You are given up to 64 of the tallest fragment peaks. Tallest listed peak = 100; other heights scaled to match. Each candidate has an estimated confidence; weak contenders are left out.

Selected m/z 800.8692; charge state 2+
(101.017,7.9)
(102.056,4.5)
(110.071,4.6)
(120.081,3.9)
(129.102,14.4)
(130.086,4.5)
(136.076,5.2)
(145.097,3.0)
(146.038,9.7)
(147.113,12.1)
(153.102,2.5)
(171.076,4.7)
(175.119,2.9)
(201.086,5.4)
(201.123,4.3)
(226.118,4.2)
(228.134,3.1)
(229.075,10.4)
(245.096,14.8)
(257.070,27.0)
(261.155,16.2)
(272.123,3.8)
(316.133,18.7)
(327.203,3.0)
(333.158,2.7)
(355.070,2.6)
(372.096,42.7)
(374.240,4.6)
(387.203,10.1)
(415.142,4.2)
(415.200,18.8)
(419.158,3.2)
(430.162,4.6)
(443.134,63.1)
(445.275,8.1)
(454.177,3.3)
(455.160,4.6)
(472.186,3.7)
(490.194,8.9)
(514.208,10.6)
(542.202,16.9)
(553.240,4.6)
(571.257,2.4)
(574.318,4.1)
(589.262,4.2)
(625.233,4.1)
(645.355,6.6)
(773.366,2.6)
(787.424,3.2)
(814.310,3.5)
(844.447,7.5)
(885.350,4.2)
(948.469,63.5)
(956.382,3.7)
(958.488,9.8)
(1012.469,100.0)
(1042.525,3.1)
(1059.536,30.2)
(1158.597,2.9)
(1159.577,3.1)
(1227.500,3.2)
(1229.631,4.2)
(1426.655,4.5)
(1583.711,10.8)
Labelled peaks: 175.119 y_1, 272.123 b_3, 419.158 b_4, 472.186 b_5-H2O, 490.194 b_5, 571.257 b_6-H2O, 589.262 b_6, 948.469 y_10-CH4SO, 1012.469 y_10, 1426.655 y_14
Peptide call: SSPM[Oxidation]AVPGPMGPM[Oxidation]GPR
Posterior probability: 70%
Runners-up: SSPM[Oxidation]AVPGPM[Oxidation]GPMGPR (15%)
Species: Danio rerio

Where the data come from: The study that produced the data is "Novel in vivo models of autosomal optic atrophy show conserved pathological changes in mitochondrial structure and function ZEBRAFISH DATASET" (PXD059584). Derived from Danio rerio. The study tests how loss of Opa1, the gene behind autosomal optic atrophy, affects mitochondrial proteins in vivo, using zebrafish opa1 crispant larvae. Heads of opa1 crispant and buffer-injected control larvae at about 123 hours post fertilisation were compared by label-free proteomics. Conditions of this sample: material: larval heads. Protease used: trypsin. The measurements were made on Q Exactive. The software merged each recognised isotope cluster into one peak at charge 1.